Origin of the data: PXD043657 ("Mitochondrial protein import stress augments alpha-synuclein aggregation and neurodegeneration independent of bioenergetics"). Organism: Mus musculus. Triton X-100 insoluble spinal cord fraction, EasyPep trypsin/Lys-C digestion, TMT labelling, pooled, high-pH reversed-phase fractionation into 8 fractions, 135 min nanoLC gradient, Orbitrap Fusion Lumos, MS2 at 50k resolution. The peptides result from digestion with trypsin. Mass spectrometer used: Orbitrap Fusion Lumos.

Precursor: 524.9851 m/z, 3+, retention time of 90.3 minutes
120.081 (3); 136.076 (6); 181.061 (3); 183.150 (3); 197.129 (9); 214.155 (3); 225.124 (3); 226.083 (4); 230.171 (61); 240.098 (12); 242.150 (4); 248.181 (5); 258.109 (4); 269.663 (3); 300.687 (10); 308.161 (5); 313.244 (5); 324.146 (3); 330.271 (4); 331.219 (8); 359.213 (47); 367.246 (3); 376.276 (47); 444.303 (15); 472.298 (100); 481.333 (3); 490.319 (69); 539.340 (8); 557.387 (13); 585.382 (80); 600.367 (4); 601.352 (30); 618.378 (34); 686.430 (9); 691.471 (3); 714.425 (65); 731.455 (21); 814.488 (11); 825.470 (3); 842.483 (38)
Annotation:
internal QL-CO	214.16
intact tag	230.17
internal EQ-H2O	240.10
internal QL	242.15
internal EQ	258.11
a(1)	331.22
b(1)	359.21
y(1)	376.28
a(2)	444.30
b(2)	472.30
y(2)	490.32
a(3)	557.39
b(3)	585.38
y(3)-H2O	600.37
y(3)-NH3	601.35
y(3)	618.38
a(4)	686.43
b(4)	714.43
a(5)	814.49
b(5)	842.48
Leading candidate: [+229.1629]-ELIEQLQNK[+229.1629] (prob. 0.65); [+229.1629]-EILEQLQNK[+229.1629] (prob. 0.30)
I/L variants: identical fragment masses.
Measured neutral mass: 1571.933 Da